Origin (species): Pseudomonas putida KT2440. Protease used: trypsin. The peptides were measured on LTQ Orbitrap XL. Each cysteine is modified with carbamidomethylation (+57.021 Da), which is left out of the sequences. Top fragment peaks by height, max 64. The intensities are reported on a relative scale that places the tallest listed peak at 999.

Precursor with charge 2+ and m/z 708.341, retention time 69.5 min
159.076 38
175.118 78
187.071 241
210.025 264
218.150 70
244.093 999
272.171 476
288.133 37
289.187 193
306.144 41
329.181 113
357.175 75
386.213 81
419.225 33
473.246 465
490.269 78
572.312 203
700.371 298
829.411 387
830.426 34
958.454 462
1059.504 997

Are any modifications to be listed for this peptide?
No reportable modification.

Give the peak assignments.
y1 +R (175.12) | y2 +P (272.17) | y3 +N (386.21) | y4 +S (473.25) | y5 +V (572.31) | y6 +Q (700.37) | y7 +E (829.41) | y8 +E (958.45) | y9 +T (1059.50) | b2 +DA (187.07) | b3 +G (244.09) | b4 +L (357.18) | a2 (159.08) | a4 (329.18)

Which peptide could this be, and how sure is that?
DAGLTEEQVSNPR (confident, 99%)

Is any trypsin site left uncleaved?
No missed sites.

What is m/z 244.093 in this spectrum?
Ion b3 is the peak at m/z 244.093: the first 3 residues (DAG), charge 1+.

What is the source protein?
3-oxoacyl-[acyl-carrier-protein] synthase 1 (fabB, Q88FC3), residues 85 to 97.

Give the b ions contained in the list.
b2, b3 and b4.